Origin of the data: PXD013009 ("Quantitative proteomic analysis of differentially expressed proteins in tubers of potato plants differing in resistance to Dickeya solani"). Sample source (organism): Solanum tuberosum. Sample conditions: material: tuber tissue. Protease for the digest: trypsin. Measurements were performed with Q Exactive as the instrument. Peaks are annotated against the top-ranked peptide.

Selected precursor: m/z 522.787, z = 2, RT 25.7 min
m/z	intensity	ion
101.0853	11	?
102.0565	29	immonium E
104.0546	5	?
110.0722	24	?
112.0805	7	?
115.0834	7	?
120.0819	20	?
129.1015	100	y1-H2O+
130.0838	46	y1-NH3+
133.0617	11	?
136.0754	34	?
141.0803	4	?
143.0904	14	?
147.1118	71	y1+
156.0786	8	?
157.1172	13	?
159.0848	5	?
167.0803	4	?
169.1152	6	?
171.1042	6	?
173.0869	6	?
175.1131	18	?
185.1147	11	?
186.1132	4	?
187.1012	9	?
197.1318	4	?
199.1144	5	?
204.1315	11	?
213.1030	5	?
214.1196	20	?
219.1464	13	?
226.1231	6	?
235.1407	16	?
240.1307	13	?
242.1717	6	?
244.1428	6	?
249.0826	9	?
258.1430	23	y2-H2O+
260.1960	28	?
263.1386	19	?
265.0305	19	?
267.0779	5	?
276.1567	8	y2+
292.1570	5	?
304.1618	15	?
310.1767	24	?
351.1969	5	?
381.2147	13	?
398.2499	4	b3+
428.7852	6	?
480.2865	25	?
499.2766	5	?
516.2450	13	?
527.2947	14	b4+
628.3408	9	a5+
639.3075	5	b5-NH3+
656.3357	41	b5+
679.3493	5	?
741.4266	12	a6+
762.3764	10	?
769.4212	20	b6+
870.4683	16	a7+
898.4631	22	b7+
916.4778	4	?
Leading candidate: RLQEELEK (confident)
PTMs: none
Calculated monoisotopic mass: 1043.5611 Da
Intensity explained: 44%
Cleavages seen: 5 of 7
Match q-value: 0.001
Neutral mass: 1043.559 Da